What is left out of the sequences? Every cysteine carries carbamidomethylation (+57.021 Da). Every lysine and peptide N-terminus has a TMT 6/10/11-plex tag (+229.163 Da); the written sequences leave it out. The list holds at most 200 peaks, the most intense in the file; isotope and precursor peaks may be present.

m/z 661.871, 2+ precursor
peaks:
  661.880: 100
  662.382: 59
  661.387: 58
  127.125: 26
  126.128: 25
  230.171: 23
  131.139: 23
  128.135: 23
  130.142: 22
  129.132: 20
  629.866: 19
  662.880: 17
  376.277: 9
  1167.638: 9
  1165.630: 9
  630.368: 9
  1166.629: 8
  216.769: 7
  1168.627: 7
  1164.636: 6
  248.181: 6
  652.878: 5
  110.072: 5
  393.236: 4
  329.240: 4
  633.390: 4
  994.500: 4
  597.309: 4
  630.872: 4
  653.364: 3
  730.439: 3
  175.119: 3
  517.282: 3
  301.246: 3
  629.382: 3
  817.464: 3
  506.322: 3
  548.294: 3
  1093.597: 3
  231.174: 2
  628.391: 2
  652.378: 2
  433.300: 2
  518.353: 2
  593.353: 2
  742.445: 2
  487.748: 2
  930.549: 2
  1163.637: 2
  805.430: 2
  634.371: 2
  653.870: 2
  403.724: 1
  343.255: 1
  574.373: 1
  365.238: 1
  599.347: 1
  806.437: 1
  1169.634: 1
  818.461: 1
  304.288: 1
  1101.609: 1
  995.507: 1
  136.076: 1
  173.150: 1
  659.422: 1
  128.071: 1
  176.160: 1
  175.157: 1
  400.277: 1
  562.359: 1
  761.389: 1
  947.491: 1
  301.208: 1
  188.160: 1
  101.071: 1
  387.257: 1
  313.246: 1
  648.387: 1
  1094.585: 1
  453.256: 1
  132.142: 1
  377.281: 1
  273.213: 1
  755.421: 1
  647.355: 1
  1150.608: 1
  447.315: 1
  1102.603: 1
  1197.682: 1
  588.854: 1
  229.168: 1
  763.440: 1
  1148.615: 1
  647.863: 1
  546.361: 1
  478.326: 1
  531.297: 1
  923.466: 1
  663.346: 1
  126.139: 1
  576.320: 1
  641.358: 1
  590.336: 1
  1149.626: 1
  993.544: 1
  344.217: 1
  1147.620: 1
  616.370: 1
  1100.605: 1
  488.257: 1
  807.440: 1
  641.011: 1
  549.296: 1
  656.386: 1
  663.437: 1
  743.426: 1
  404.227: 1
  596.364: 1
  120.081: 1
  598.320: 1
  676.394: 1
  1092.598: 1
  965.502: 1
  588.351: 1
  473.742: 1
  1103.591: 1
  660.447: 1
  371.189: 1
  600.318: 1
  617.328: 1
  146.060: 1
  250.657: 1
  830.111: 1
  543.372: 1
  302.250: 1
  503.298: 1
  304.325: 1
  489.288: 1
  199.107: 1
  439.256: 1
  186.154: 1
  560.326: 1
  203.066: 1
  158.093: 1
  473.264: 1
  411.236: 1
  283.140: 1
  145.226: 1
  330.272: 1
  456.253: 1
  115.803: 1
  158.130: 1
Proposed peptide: VACSNWK (0.90)
Modifications: only the fixed ones
Explained intensity: 30%
Backbone bonds with an ion: 6 of 6
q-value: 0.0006
Taxon: Rattus norvegicus
Labelled peaks:
ion	m/z
reporter ion	126.128
reporter ion	127.125
reporter ion	128.135
reporter ion	129.132
reporter ion	130.142
reporter ion	131.139
reporter ion isotope	132.142
whole tag	230.171
whole tag isotope	231.174
a1	301.246
a1 isotope	302.250
b1	329.240
y1	376.277
y1 isotope	377.281
b2	400.277
y2	562.359
parent-NH3^2	653.364
parent-NH3^2 isotope	653.870
y3	676.394
b5	761.389
y4	763.440
y5	923.466
y6	994.500
y6 isotope	995.507

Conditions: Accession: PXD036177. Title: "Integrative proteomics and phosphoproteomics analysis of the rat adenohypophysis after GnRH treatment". Sample organism: Rattus norvegicus. Experimental condition: material: adenohypophysis; multiplexed conditions: negative control and GnRH (gonadorelin) treated. Proteins were proteolysed with trypsin. The instrument was Q Exactive HF, and the fragmentation method was HCD.